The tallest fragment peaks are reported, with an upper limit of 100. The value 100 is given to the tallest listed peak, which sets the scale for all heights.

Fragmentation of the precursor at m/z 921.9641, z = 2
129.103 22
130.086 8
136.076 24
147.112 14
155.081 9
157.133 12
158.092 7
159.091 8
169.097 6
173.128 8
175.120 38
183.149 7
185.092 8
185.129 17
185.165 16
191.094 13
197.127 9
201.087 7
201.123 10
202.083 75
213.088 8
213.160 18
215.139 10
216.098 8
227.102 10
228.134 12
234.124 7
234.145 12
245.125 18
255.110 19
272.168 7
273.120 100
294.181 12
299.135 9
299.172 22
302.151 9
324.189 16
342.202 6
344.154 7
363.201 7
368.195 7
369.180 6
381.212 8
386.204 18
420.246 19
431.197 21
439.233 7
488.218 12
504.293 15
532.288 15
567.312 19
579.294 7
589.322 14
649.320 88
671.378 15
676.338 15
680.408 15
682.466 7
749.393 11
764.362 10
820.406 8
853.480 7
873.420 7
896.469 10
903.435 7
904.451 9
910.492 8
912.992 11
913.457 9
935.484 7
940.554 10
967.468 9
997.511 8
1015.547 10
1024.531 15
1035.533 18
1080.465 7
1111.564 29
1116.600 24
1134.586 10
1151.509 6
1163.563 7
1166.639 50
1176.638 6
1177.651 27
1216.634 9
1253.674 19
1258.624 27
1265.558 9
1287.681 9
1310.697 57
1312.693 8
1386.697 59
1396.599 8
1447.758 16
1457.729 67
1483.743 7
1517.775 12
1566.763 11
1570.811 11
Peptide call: NSAIAGAFSNTELFSVSK
Match probability: 0.99
Modifications: none
Precursor error: -1.2 ppm
Explained intensity: 35%
Order not fixed by the main ion series: N1-S2, G6-A7, T11-L13, S15-V16
Marked peaks: 129.103 = y1-H2O, 130.086 = y1-NH3, 147.112 = y1, 202.083 = b2, 234.145 = y2, 245.125 = a3, 255.110 = b3-H2O, 273.120 = b3, 368.195 = b4-H2O, 369.180 = b4-NH3, 386.204 = b4, 420.246 = y4, 439.233 = b5-H2O, 567.312 = y5, 910.492 = y8, 913.457 = precursor-NH3(2+), 1024.531 = y9, 1111.564 = y10, 1258.624 = y11, 1386.697 = y13, 1457.729 = y14, 1570.811 = y15

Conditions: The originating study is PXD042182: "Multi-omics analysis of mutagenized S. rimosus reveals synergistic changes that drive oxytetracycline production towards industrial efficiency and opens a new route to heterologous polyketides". Taxon: Streptomyces rimosus subsp. rimosus. Experimental condition: material: cells. Proteins were digested with trypsin. Instrument for these spectra: Q Exactive HF. Processing: isotope clusters collapsed and converted to charge 1; other peaks left as measured.